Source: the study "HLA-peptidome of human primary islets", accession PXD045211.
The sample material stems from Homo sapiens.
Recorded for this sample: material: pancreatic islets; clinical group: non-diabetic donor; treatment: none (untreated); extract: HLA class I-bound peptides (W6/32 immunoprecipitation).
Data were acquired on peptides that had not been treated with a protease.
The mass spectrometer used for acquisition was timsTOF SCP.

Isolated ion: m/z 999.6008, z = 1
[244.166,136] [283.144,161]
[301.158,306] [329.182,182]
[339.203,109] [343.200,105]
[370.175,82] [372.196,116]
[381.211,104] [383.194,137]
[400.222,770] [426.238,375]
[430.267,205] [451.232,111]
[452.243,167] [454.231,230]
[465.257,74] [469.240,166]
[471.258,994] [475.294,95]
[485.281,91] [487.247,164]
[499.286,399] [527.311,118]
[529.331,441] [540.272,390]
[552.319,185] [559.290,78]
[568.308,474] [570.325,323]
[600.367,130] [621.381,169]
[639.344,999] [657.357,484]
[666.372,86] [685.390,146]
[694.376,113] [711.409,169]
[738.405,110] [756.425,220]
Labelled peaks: 639.344 b7-H2O, 471.258 b5, 400.222 b4, 657.357 b7, 529.331 y5, 570.325 b6, 454.231 b5-NH3, 756.425 b8, 430.267 y4, 552.319 b6-H2O, 329.182 int. TQV, 244.166 y2, 600.367 y6
Suggested sequence: ATQVAVSVPK
Match confidence: 0.99
Error: +17.5 ppm
Share of listed intensity explained: 53%
Bond coverage: 5 of 9
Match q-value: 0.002
Source protein: Eukaryotic translation initiation factor 4 gamma 1 (EIF4G1, Q04637)
Species: Homo sapiens